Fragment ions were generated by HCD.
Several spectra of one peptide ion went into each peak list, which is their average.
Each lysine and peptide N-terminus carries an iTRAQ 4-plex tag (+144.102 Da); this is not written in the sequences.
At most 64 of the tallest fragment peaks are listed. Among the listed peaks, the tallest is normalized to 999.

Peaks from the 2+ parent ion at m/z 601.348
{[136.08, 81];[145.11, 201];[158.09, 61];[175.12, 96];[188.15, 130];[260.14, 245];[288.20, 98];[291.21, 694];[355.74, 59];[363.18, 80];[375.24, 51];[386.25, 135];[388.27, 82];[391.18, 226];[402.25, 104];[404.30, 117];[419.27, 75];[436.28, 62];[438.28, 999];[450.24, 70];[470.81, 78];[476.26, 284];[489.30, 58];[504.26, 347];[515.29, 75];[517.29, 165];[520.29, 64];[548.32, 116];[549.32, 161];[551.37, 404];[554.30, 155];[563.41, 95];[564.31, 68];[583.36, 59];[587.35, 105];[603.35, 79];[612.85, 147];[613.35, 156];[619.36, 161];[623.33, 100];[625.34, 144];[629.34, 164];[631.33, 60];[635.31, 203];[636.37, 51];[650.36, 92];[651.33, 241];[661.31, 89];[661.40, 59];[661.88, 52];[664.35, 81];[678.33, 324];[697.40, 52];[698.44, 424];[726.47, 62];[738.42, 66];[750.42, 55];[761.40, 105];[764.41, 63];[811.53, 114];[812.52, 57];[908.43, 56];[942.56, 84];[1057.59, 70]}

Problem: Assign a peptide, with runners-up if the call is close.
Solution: DMLFLFK
Confidence in the match: 99%
Close rivals: none found

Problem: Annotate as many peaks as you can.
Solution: 291.21 = y1; 438.28 = y2; 551.37 = y3; 698.44 = y4; 811.53 = y5; 942.56 = y6; 260.14 = b1; 391.18 = b2; 504.26 = b3; 651.33 = b4; 764.41 = b5; 363.18 = a2; 476.26 = a3; 623.33 = a4; 145.11 = cleaved tag; 812.52 = y5 isotope

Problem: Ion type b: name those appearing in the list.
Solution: b1, b2, b3, b4 and b5.

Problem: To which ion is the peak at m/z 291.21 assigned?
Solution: At m/z 291.21 the ion is y1, which denotes the last residue (K), charge 1+.

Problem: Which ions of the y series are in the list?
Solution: y1, y2, y3, y4, y5 and y6.